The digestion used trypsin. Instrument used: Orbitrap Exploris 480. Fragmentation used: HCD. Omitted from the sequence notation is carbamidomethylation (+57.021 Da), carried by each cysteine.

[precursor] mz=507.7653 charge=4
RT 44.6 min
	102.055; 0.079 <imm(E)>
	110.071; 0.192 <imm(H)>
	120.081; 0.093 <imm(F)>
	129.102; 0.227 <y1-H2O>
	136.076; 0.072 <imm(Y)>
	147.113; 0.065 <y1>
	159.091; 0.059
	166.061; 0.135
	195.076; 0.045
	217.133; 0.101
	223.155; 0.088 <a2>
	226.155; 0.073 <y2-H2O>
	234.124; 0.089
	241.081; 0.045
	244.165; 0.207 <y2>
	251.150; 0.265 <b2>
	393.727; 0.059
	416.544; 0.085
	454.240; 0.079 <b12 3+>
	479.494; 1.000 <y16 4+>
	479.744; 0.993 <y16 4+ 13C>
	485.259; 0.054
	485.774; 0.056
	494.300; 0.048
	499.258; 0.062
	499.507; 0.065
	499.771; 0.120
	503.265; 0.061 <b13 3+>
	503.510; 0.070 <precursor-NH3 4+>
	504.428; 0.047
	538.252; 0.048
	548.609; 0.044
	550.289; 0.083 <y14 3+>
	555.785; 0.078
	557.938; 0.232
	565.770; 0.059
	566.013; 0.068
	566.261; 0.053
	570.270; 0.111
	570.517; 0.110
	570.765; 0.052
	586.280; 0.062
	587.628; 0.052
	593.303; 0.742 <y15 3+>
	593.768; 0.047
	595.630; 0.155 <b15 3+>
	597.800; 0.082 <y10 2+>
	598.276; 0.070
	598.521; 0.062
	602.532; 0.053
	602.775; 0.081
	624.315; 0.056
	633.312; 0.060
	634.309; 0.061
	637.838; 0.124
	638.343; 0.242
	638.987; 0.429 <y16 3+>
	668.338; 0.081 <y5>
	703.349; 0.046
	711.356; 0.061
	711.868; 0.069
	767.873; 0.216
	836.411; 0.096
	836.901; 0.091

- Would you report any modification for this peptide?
  Nope.

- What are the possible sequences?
  1. LHENIARPSRADFYNPK - firm